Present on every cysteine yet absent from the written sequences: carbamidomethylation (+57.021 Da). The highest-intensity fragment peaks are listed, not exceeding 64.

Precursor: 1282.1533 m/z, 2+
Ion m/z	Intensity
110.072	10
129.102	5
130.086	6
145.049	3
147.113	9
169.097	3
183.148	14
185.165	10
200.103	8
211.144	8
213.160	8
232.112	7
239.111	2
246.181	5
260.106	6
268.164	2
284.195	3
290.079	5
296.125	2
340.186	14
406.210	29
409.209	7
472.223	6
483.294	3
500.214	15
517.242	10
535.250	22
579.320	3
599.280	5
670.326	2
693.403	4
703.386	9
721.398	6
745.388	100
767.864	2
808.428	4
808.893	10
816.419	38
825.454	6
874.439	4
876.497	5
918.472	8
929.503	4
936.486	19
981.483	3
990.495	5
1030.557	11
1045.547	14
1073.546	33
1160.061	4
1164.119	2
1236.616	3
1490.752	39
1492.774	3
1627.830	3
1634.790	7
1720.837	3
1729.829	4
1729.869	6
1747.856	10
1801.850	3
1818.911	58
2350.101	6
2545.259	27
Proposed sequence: IVAQATHSQHPSEFTIAPIECVK, confident
Theoretical neutral mass: 2562.2901 Da
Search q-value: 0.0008
Explained peaks:
y1 147.11
y2 246.18
y3 406.21
y4 535.25
y6 745.39
y7 816.42
y8 929.50
y9 1030.56
y13 1490.75
b2 213.16
b3 284.20
b5 483.29
b7 721.40
b8 808.43
b9 936.49
b10 1073.55
b15 1634.79
b16 1747.86
b16^2 874.44
b17 1818.91
y1-H2O 129.10
y1-NH3 130.09
y4-H2O 517.24
y17-H2O^2 981.48
b7-H2O 703.39
b9-H2O 918.47
b15-H2O^2 808.89
b16-H2O 1729.87
a2 185.17
a7 693.40
a10 1045.55
internal AP 169.10
internal PI-CO 183.15
internal AQ 200.10
internal PI 211.14
internal CV-CO 232.11
internal TH 239.11
internal CV 260.11
internal EC 290.08
internal PIE 340.19
internal PIEC 500.21
internal PIECV 599.28
immonium H 110.07

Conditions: The protease here was trypsin. Data were collected on Q Exactive. Processing: isotope clusters collapsed and converted to charge 1; other peaks left as measured.